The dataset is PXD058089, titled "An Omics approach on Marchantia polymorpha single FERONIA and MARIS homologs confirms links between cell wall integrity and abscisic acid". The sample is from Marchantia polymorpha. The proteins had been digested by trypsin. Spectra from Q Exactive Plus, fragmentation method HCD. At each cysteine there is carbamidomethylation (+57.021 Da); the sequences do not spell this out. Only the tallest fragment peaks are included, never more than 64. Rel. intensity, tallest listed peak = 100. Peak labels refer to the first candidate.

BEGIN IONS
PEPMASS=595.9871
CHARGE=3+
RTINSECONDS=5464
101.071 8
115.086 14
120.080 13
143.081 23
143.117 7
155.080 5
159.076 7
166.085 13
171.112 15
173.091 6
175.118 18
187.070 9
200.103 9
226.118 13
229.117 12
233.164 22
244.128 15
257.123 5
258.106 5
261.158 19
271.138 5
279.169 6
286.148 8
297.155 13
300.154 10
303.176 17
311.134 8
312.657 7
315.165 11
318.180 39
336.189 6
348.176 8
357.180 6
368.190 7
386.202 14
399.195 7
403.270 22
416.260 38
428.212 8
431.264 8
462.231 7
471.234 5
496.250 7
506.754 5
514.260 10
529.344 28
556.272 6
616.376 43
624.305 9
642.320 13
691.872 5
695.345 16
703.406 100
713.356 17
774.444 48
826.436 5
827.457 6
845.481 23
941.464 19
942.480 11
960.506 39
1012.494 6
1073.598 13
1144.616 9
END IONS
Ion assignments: immonium Q 101.07 | a2 115.09 | b2 143.08 | int(AT-H2O) 155.08 | int(AS) 159.08 | int(AT) 173.09 | y1 175.12 | int(DA) 187.07 | int(AQ) 200.10 | b3-H2O 226.12 | int(LD) 229.12 | b3 244.13 | int(QQ) 257.12 | int(DAA) 258.11 | int(AAQ) 271.14 | y2-NH3 286.15 | b4-H2O 297.16 | int(ALD) 300.15 | y2 303.18 | b4 315.17 | b5-H2O 368.19 | b5 386.20 | int(AAQQ) 399.20 | y3 416.26 | int(QALD) 428.21 | b6-H2O 496.25 | b6 514.26 | y4 529.34 | y5 616.38 | b7-H2O 624.31 | b7 642.32 | y13-H2O++ 691.87 | b8-H2O 695.35 | y6 703.41 | b8 713.36 | y7 774.44 | b9 826.44 | y8 845.48 | b10 941.46 | y9 960.51 | b11 1012.49 | y10 1073.60
Candidates: {"AATAAQQALDAASSLLQR": 0.99}
Chemical formula: C74H128N24O27; Explained intensity: 73%; Bond coverage: 16 of 17; Source protein: Nuclear pore complex protein (Mp_3g23360, A0AAF6B3Y2); Residues: 866-883